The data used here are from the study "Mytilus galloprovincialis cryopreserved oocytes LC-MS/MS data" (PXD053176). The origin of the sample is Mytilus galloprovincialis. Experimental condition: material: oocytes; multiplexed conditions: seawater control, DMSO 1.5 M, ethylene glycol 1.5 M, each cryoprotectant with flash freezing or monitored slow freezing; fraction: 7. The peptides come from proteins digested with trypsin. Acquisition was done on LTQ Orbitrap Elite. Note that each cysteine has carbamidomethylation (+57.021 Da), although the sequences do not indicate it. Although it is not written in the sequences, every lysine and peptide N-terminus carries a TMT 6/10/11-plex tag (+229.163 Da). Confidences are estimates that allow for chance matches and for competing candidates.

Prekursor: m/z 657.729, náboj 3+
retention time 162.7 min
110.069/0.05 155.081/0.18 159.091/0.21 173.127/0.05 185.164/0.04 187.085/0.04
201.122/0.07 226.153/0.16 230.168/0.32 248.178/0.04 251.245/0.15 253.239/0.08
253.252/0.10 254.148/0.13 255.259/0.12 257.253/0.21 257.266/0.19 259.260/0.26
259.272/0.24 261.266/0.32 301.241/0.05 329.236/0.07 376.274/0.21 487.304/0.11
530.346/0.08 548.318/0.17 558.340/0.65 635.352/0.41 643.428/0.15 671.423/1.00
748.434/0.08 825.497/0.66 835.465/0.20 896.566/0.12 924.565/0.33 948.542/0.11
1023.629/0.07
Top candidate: VGTALPGVVLSLSGDK (99%)
PTMs: only the fixed ones
Molecular formula: C83[13C]8H157N19[15N]2O26
Intensity explained: 70%
Bond coverage: 12 of 15
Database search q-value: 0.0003
Residues the ladder does not order: G2-T3, P6-G7, G14-D15
Ions assigned:
ion	m/z
b5	671.423
b7	825.497
b4	558.340
y4	635.352
b8	924.565
tag ion	230.168
y1	376.274
y6	835.465
internal-PG	155.081
y3	548.318
a5	643.428
internal-PGV	254.148
a8	896.566
y7	948.542
b3	487.304
a4	530.346
y5	748.434
b9	1023.629
internal-LS	201.122
b1	329.236
internal-LS-CO	173.127
a1	301.241